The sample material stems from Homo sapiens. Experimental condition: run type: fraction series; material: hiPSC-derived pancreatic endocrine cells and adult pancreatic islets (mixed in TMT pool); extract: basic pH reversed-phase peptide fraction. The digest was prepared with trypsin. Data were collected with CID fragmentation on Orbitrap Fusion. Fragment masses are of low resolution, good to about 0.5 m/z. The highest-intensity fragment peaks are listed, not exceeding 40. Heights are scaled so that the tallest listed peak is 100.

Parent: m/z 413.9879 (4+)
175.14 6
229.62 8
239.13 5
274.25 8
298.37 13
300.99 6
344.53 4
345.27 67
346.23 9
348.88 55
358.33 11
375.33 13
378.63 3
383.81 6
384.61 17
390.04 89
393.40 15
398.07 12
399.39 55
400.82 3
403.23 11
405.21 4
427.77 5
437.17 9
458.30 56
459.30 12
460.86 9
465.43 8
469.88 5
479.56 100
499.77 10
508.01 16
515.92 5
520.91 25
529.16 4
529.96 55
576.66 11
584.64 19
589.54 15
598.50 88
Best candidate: [TMT6plex]-AREEIETHIAVR (0.99)
PTMs: a TMT 6/10/11-plex tag on the N-terminus | Calculated mass: 1651.9209 Da | Precursor mass error: +1.0 ppm | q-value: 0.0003 | Organism: Homo sapiens | Neutral mass: 1651.922 Da
Fragment annotation:
175.14 6 y1
229.62 8 y4 2+ or b2 2+
239.13 5 n/a
274.25 8 y2
298.37 13 y5 2+
300.99 6 n/a
344.53 4 n/a
345.27 67 y3
346.23 9 n/a
348.88 55 y6 2+
358.33 11 b4 2+
375.33 13 n/a
378.63 3 n/a
383.81 6 n/a
384.61 17 n/a
390.04 89 n/a
393.40 15 n/a
398.07 12 n/a
399.39 55 b8 3+
400.82 3 n/a
403.23 11 n/a
405.21 4 n/a
427.77 5 n/a
437.17 9 b9 3+
458.30 56 y4
459.30 12 y4 isotope
460.86 9 b10 3+ or y8-H2O 2+
465.43 8 n/a
469.88 5 y8 2+
479.56 100 b6 2+
499.77 10 n/a
508.01 16 n/a
515.92 5 n/a
520.91 25 b7-H2O 2+
529.16 4 n/a
529.96 55 b7 2+
576.66 11 n/a
584.64 19 n/a
589.54 15 n/a
598.50 88 b8 2+